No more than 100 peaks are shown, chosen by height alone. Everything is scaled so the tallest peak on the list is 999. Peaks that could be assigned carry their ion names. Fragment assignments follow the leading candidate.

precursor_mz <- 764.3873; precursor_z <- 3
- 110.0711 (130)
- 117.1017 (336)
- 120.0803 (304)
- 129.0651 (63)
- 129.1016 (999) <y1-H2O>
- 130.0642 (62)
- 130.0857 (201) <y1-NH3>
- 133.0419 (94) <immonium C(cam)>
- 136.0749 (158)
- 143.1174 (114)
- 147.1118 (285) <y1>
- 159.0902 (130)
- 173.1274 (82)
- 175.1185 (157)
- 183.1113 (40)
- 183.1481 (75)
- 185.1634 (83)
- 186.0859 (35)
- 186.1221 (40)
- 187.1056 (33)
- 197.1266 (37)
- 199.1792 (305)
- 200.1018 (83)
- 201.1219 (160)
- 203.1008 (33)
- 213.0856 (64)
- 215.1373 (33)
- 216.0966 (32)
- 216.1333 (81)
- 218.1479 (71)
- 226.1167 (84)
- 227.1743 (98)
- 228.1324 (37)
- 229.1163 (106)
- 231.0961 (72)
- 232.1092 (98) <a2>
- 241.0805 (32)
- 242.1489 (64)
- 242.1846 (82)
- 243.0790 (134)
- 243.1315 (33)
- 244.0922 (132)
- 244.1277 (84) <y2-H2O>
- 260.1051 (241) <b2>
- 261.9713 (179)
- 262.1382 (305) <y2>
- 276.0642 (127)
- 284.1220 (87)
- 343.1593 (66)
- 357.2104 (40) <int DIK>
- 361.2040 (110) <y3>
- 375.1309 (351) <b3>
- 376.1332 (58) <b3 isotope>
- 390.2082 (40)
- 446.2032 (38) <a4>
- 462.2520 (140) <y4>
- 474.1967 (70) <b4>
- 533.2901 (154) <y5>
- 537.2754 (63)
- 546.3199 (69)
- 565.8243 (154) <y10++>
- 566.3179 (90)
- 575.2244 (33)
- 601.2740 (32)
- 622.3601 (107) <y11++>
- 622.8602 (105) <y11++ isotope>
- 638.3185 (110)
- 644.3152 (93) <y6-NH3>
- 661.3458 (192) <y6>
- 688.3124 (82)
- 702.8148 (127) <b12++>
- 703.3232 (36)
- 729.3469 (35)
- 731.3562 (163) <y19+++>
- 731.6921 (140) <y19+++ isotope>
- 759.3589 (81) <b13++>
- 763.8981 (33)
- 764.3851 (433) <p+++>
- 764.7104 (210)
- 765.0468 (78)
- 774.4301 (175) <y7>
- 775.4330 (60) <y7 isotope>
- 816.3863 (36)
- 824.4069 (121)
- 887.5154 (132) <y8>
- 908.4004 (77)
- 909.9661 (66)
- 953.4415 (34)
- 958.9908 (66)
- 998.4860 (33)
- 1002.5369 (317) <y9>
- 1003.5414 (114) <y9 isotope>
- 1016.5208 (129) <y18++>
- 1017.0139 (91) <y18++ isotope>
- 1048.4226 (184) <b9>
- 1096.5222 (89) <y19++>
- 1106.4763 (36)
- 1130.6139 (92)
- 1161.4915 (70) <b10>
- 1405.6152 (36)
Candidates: {"VC[+57.0215]DVSKEDDIKDLIQATVDK": "firm"}
Calculated mass: 2290.1362 Da
Precursor error: +1.7 ppm
Bond coverage: 15 of 19
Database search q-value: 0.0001
From protein: Dehydrogenase/reductase SDR family member 4 (TRIADDRAFT_60225, B3S7M7)
Residues: 65-84
Observed mass: 2290.140 Da

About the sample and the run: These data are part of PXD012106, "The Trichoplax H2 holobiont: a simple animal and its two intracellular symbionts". The origin of the sample is Trichoplax sp. H2. Conditions of this sample: material: whole animals. Protease for the digest: trypsin. Tandem mass spectra were obtained on Q Exactive by means of HCD fragmentation.